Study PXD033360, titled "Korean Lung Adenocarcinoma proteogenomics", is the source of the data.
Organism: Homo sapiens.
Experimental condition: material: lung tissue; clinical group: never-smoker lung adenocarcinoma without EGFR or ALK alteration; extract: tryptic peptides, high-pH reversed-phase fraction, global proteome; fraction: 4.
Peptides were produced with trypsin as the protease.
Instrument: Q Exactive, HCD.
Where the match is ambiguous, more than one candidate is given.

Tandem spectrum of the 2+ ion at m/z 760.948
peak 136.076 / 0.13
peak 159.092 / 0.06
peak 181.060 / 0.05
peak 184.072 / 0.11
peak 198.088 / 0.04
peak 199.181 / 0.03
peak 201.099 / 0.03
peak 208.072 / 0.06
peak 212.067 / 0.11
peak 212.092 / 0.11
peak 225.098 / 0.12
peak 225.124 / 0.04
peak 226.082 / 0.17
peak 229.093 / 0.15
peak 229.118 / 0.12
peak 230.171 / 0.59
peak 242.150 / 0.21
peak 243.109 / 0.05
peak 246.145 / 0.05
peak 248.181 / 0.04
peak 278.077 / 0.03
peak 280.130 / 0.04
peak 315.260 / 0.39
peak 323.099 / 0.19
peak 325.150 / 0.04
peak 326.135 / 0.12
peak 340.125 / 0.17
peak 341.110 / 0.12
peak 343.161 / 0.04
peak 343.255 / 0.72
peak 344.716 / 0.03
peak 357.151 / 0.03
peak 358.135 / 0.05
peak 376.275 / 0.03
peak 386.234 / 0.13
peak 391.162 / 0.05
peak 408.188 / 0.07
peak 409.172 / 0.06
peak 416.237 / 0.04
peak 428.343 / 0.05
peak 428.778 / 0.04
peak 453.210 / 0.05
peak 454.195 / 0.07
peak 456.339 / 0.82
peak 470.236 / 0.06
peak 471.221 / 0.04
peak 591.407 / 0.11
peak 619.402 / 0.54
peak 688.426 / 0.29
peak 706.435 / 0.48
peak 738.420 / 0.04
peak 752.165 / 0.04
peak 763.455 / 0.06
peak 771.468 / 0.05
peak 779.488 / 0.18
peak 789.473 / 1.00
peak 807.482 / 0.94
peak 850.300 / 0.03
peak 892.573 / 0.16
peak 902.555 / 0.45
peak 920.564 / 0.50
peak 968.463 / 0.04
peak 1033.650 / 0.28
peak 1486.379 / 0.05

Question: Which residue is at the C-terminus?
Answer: Leucine or isoleucine, written L/I.

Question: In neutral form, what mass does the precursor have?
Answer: 1519.881 Da, obtained as 2 × (m/z − 1.00728).

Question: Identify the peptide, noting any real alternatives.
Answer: [+229.1629]-IIYSTLLQNNI (99%)

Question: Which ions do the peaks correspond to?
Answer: 136.076: immonium Y, 201.099: NN-CO internal, 229.093: NN internal, 229.118: y_2-NH3, 230.171: tag ion, 242.150: LQ internal, 243.109: QN internal, 246.145: y_2, 315.260: a_1, 343.161: y_3-NH3, 343.255: b_1, 357.151: QNN internal, 428.343: a_2, 456.339: b_2, 470.236: y_4-H2O, 471.221: y_4-NH3, 591.407: a_3, 619.402: b_3, 688.426: b_4-H2O, 706.435: b_4, 779.488: a_5, 789.473: b_5-H2O, 807.482: b_5, 892.573: a_6, 902.555: b_6-H2O, 920.564: b_6, 1033.650: b_7

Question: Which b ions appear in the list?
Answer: b1, b2, b3, b4, b5, b6 and b7.

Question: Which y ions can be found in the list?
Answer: y2.

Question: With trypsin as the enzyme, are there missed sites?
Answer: None.